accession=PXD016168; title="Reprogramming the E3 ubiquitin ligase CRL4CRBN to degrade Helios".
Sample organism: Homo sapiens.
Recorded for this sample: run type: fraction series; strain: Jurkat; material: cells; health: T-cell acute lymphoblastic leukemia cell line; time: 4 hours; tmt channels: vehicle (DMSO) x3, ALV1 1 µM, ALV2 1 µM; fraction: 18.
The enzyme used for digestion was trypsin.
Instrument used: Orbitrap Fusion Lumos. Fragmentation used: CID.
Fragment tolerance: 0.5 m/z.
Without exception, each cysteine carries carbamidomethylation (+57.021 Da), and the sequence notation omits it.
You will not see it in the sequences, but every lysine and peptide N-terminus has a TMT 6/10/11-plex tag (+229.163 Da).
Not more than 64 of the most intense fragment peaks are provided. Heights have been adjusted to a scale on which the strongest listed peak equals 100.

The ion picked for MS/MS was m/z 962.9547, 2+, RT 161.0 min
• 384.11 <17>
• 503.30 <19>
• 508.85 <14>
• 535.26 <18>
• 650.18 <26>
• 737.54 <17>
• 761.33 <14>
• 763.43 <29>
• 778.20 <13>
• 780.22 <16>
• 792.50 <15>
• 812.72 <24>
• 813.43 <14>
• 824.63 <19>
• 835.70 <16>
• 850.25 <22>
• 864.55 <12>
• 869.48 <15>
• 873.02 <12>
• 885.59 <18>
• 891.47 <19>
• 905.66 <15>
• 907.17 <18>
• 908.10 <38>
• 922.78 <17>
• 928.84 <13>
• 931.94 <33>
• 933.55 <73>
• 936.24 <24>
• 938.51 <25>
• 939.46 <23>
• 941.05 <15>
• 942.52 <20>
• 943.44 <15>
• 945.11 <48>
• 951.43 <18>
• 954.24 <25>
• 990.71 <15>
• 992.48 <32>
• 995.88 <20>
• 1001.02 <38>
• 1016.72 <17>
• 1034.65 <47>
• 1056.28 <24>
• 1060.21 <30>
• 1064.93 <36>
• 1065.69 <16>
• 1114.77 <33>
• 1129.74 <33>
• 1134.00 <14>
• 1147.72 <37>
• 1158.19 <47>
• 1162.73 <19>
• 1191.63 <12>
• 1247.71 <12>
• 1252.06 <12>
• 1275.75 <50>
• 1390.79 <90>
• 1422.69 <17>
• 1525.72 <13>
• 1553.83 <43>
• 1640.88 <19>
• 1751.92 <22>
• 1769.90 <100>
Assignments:
mz,ion
535.26,y4
650.18,y5
891.47,y7
992.48,y8
1162.73,y10
1422.69,y12
503.30,b2
763.43,b4
933.55,b6
1034.65,b7
1147.72,b8
1275.75,b9
1390.79,b10
1553.83,b11
1640.88,b12
1769.90,b13
761.33,y6-NH3
1129.74,b8-H2O
1751.92,b13-H2O
792.50,a5
1247.71,a9
954.24,p-H2O++
Call: SWMEGLTLQDYSEH, probability 99%
PTMs: only the fixed ones | Precursor error: +3.8 ppm | Source protein: 26S proteasome non-ATPase regulatory subunit 14 (PSMD14, O00487) | Position in protein: 224-237 | Peptide ends: one end was not made by the enzyme | Stretches of unproven order: S1-W2, M3-E4, G5-L6